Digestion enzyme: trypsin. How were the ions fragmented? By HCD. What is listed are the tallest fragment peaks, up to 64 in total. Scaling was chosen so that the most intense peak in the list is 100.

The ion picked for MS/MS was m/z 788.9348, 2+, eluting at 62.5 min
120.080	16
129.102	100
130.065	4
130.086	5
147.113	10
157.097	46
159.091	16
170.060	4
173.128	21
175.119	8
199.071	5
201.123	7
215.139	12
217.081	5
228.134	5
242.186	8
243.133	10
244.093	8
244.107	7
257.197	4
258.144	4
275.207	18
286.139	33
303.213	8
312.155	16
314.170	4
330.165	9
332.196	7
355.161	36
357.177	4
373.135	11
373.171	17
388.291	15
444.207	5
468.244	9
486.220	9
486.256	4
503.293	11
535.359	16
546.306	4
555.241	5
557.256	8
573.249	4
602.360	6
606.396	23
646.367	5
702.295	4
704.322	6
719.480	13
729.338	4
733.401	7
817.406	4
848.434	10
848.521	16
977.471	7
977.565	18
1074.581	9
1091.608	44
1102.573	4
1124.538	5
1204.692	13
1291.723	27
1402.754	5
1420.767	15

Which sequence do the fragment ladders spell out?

The neutral mass calculated from the precursor m/z 788.9348 and charge 2+ is 1575.855 Da.

y series, reading in from the C-terminus, initial value water plus a proton (19.018):
y1 147.113: +128.095 = K
y2 275.207: +128.094 = K
y3 388.291: +113.084 = L/I
y4 535.359: +147.068 = F
y5 606.396: +71.037 = A
y6 719.480: +113.084 = L/I
y7 848.521: +129.041 = E
y8 977.565: +129.044 = E
y9 1091.608: +114.043 = N
y10 1204.692: +113.084 = L/I
y11 1291.723: +87.031 = S
y12 1420.767: +129.044 = E
Whole peptide (MH+) minus the last y ion: 156.10 = maybe R, or G + V; order not shown

b-ion series, N-terminus onward, starting at 1.007 (a proton):
b? 157.097: +156.090 = maybe R, or G + V; order not shown
b? 286.139: +129.042 = E
b? 373.171: +87.032 = S
b? 486.256: +113.085 = L/I
b? 729.338: +243.082 = maybe D + Q, or E + N, or G + W; order not shown

Partial sequence: (156.090 Da)ESLNEELAFLKK. Leu and Ile weigh the same, so both are written L.

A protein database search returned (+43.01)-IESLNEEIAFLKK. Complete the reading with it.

(+43.01)-I accounts for the 156.090 gap (calc. 156.090).
Total: 1575.851 Da calculated, 1575.855 Da from the precursor.

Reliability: almost certain, 99%
Interpreted peaks: 147.113 -> y1, 275.207 -> y2, 388.291 -> y3, 535.359 -> y4, 606.396 -> y5, 719.480 -> y6, 848.521 -> y7, 977.565 -> y8, 1091.608 -> y9, 546.306 -> y9^2+, 1204.692 -> y10, 1291.723 -> y11, 646.367 -> y11^2+, 1420.767 -> y12, 157.097 -> b1, 286.139 -> b2, 373.171 -> b3, 486.256 -> b4, 729.338 -> b6, 130.086 -> y1-NH3, 257.197 -> y2-H2O, 1074.581 -> y9-NH3, 1402.754 -> y12-H2O, 355.161 -> b3-H2O, 468.244 -> b4-H2O, 129.102 -> a1, 258.144 -> a2, 173.128 -> SL-CO internal, 199.071 -> ES-H2O internal, 201.123 -> SL internal, 215.139 -> EI-CO internal, 217.081 -> ES internal, 228.134 -> LN internal, 242.186 -> LK internal, 243.133 -> EI internal, 244.093 -> NE internal, 312.155 -> ESL-H2O internal, 314.170 -> EIA internal, 330.165 -> ESL internal, 332.196 -> IAF internal, 357.177 -> LNE internal, 373.135 -> NEE internal, 444.207 -> ESLN internal, 486.220 -> LNEE internal, 120.080 -> imm(F)